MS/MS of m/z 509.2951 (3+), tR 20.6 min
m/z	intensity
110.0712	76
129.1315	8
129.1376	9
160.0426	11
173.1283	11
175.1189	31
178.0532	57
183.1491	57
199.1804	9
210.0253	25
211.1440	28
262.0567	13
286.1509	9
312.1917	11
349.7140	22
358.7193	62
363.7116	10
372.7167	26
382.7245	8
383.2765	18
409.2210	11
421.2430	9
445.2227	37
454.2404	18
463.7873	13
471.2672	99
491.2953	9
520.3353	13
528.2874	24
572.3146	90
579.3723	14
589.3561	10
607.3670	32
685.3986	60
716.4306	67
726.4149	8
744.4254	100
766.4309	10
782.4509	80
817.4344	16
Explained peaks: 175.1189 (y1), 471.2672 (y4), 572.3146 (y5), 685.3986 (y6), 782.4509 (y7), 383.2765 (b3), 520.3353 (b4), 607.3670 (b5), 744.4254 (b6), 372.7167 (b6²⁺), 421.2430 (b7²⁺), 286.1509 (y2-NH3), 454.2404 (y4-NH3), 382.7245 (y7-H2O²⁺), 589.3561 (b5-H2O), 726.4149 (b6-H2O), 363.7116 (b6-H2O²⁺), 199.1804 (a2), 579.3723 (a5), 716.4306 (a6), 183.1491 (int. PL-CO), 211.1440 (int. PL), 312.1917 (int. PLT), 110.0712 (immonium H)
Peptide matches:
#1 IIRHSHPLTPAQR	secure, 99%
Elemental formula: C67H112N24O17
Mass error: -0.2 ppm
Bond coverage: 8 of 12
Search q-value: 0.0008
From protein: UDP-glucuronosyltransferase 3A2 (Ugt3a2, Q8JZZ0)
Organism: Mus musculus
Order taken from the database: I1-R3, P10-Q12

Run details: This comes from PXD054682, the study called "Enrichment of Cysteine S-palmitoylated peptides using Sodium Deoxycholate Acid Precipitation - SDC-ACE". Organisms in this study: Acyrthosiphon pisum and Mus musculus. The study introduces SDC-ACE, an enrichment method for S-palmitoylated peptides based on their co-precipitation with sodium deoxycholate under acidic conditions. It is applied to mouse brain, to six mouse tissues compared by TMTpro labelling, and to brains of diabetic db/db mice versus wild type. Carbonate membrane enrichment, NEM blocking of free cysteines, Lys-C/trypsin digestion, TMTpro labelling, SDC acid precipitation, DTT de-palmitoylation and iodoacetamide alkylation, high-pH RP fractionation into 20 fractions; nanoLC C18, Orbitrap Exploris 480, HCD. Recorded for this sample: material: tissue membrane protein fraction (pooled TMT mix of six tissues); tmt channels: kidney, heart, brain, liver, brown adipose tissue, white adipose tissue (2 replicates each), tissue mixture; extract: SDC-ACE enriched de-palmitoylated peptides; method: TMTpro labelling, high pH RP fractionation, Orbitrap Exploris 480, HCD; fraction: high pH fraction 02. Proteins were digested with trypsin. Fragmented by HCD.